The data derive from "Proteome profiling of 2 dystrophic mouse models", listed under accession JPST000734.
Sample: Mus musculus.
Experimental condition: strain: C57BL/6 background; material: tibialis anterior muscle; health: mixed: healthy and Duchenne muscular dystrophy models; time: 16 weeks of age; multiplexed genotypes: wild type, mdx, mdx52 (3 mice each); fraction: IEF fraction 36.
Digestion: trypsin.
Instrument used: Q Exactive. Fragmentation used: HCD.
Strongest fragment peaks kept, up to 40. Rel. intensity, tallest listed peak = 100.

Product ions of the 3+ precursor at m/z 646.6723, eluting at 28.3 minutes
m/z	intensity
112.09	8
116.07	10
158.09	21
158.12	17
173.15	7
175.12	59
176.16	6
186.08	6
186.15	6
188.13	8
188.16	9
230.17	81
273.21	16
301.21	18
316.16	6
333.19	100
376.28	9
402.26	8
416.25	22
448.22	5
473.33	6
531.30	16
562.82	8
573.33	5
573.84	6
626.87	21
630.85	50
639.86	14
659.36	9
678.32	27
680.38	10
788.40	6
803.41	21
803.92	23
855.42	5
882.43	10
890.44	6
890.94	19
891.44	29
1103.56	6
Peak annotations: y1 = 175.12, y3 = 333.19, y4 = 448.22, y6 = 678.32, b1 = 301.21, b2 = 402.26, b3 = 531.30, b4 = 659.36, b5 = 788.40, b6(2+) = 573.33, b7(2+) = 630.85, b8(2+) = 680.38, b10(2+) = 803.41, y1-NH3 = 158.09, y3-NH3 = 316.16, a1 = 273.21, imm. R-NH3 = 112.09, tag ion = 230.17, b6(2+) 13C = 573.84, b10(2+) 13C = 803.92
Ranked matches:
#1 [TMT6plex]-ATEQEK[TMT6plex]DVMDSAR (high)
Modifications: a TMT 6/10/11-plex tag on the N-terminus and a TMT 6/10/11-plex tag on K6; Molecular formula: C74[13C]8H138N20[15N]2O29S; Theoretical neutral mass: 1936.9930 Da; Mass error: +1.1 ppm; Bonds covered: 11 of 12; Precursor neutral mass: 1936.995 Da; Order taken from the database: S11-A12